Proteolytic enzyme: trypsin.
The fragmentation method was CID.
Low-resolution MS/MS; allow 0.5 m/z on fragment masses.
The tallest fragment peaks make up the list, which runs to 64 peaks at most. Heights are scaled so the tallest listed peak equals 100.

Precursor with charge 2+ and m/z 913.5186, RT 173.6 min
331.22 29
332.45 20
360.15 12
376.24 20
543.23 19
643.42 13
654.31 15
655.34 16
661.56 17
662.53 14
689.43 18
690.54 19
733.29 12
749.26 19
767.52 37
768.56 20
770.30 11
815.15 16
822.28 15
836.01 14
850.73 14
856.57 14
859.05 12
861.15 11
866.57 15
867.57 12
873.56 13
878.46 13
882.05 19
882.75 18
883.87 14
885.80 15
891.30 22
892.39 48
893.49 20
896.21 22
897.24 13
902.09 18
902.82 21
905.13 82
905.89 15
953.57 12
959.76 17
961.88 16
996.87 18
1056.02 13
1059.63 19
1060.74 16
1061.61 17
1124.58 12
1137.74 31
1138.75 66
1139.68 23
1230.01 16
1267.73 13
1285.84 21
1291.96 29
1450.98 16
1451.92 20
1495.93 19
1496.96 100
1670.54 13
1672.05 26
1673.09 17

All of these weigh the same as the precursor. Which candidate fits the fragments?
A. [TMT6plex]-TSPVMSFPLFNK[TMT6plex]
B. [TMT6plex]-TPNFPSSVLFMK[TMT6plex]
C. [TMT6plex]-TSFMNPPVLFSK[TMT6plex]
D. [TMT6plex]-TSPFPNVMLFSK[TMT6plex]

(B)
The b and y ion matches total 4 for A, 12 for B, 5 for C and 7 for D.

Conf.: 99%
Annotated peaks: y1 at 376.24 | y3 at 654.31 | y4 at 767.52 | y5 at 866.57 | y6 at 953.57 | y8 at 1137.74 | y11 at 1495.93 | b1 at 331.22 | b4 at 689.43 | b6 at 873.56 | b8 at 1059.63 | y9-NH3 at 1267.73 | b6-NH3 at 856.57 | b8 isotope at 1060.74